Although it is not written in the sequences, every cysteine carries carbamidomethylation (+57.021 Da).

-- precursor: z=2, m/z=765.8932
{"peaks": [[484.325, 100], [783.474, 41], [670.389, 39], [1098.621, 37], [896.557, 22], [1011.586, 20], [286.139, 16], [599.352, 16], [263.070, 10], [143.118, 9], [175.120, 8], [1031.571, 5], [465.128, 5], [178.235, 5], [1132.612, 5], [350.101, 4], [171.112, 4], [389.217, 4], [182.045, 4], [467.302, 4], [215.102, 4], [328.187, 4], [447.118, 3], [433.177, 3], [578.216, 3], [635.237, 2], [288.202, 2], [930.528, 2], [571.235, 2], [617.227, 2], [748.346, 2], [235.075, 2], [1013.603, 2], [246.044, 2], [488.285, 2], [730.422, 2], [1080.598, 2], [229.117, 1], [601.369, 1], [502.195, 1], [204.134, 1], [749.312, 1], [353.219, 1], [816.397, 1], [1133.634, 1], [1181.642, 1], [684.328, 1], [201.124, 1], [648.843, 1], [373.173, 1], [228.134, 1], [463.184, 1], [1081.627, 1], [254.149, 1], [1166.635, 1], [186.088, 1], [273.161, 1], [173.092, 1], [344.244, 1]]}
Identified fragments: 143.118 a2 | 171.112 b2 | 175.120 y1 | 201.124 internal LD-CO | 229.117 internal LD | 235.075 internal M(+15.99)S | 263.070 internal DM(+15.99) | 286.139 b3 | 288.202 y2 | 350.101 internal DM(+15.99)S | 433.177 b4 | 463.184 internal LDM(+15.99)S | 465.128 internal DM(+15.99)SD | 467.302 y4-NH3 | 484.325 y4 | 502.195 b5-H2O | 571.235 b6-CH4SO | 599.352 y5 | 617.227 b6-H2O | 635.237 b6 | 670.389 y6 | 783.474 y7 | 896.557 y8 | 1011.586 y9 | 1080.598 y10-H2O | 1098.621 y10
Possible peptides:
- GLDM(+15.99)SDLLADPVLR (99%)
PTMs: oxidation on M4 | Elemental formula: C65H111N17O23S | Error: -2.7 ppm | Backbone bonds with an ion: 11 of 13 | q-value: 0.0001 | Source protein: Acyl-CoA Delta(11) desaturase-like (LOC113497645, A0A7E5VXI9) | Location: 169-182 | Taxon: Trichoplusia ni | Measured neutral mass: 1529.772 Da

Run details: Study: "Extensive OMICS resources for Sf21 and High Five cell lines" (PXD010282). The study's record names Spodoptera frugiperda and Trichoplusia ni. Sample details: strain: High Five; material: cells; extract: tryptic peptides, high pH reversed-phase prefractionated; method: MaxQuant Andromeda peak list, HCD FTMS. Digestion protease: trypsin. Where isotope peaks gave a fragment's charge, it was converted to its singly charged m/z.